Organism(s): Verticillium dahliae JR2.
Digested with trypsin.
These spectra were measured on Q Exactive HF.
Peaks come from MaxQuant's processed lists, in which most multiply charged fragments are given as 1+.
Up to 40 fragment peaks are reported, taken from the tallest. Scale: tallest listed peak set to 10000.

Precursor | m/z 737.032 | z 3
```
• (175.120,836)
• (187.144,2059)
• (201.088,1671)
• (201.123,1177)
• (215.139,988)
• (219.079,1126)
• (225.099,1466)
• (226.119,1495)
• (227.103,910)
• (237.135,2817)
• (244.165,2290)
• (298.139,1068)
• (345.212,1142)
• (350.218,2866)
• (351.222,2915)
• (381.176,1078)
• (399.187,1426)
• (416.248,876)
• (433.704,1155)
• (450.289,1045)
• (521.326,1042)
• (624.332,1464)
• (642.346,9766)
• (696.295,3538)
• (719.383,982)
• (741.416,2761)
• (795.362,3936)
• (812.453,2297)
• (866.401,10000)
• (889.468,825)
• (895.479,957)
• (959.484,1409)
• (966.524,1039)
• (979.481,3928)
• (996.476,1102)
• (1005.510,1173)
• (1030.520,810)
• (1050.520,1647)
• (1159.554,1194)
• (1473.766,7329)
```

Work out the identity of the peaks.
244.165 -> y2+ +PK, 345.212 -> y3+ +T, 416.248 -> y4+ +A, 642.346 -> y6+ +PE, 741.416 -> y7+ +V, 812.453 -> y8+ +A, 959.484 -> y9+ +M(ox), 1030.520 -> y10+ +A, 1159.554 -> y11+ +E, 225.099 -> b2+ +SH, 696.295 -> b6+, 795.362 -> b7+ +V, 866.401 -> b8+ +A, 433.704 -> b8++, 979.481 -> b9+ +I, 1050.520 -> b10+ +A, 624.332 -> y6-H2O+, 966.524 -> y10-CH4SO+, 201.088 -> internal-AE, 219.079 -> internal-AM(ox), 227.103 -> internal-PE, 237.135 -> internal-HV, 298.139 -> internal-PEA, 399.187 -> internal-PEAT

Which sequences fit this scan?
* SHVNEEVAIAEAM(ox)AVPEATPK [high, 99%]

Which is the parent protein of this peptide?
Pyruvate dehydrogenase E1 component subunit alpha (BJF96_g4570, A0A2J8CZL4), residues 361 to 381.